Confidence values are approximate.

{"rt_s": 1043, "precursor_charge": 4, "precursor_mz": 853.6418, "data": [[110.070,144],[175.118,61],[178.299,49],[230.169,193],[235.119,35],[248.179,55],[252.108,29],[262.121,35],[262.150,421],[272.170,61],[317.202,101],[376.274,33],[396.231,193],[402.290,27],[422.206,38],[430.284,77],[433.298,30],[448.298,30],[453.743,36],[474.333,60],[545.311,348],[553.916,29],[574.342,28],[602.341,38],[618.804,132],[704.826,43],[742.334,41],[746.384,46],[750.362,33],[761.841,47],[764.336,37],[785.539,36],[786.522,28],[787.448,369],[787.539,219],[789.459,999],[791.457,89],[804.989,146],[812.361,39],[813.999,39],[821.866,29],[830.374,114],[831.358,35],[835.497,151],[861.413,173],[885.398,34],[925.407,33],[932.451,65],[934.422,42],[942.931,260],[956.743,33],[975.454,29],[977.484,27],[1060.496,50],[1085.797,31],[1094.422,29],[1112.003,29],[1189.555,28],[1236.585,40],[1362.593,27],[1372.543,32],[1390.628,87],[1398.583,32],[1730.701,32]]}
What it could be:
  [+229.1629]-SLN[+0.9840]GGSDAQESNHPQHNGDSNEDGK[+229.1629]DSR [99%]
Modifications: a TMT 6/10/11-plex tag on the N-terminus, deamidation on N3 and a TMT 6/10/11-plex tag on K25; Elemental formula: C129[13C]8H213N43[15N]2O57; Calculated monoisotopic mass: 3410.5361 Da; Error: +0.6 ppm; Share of listed intensity explained: 52%; Bond coverage: 19 of 27; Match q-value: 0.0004; Taxon: Mus musculus; Observed mass: 3410.538 Da
Fragment matches: 110.070: immonium H, 175.118: y1, 230.169: cleaved tag, 235.119: internal HP, 252.108: internal NH, 262.150: y2, 317.202: b1, 396.231: y5^2+, 402.290: a2, 430.284: b2, 453.743: y6^2+, 545.311: b3, 553.916: y13^3+, 602.341: b4, 618.804: y9^2+, 704.826: y11^2+, 746.384: b6, 761.841: y12^2+, 764.336: b13^2+, 791.457: y5, 821.866: y13-NH3^2+, 830.374: y13^2+, 861.413: b7, 885.398: y14-H2O^2+, 932.451: b8, 934.422: y15-NH3^2+, 942.931: y15^2+, 1060.496: b9, 1112.003: y18^2+, 1189.555: b10, 1236.585: y9, 1390.628: b12

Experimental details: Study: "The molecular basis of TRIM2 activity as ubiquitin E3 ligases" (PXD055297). The study's record names Homo sapiens and Mus musculus. Sample details: method: TMT isobaric labelling, high pH reversed-phase fractionation, nanoLC-MS/MS DDA; fraction: fraction 3. The digesting enzyme was trypsin. Fragmentation was carried out by HCD.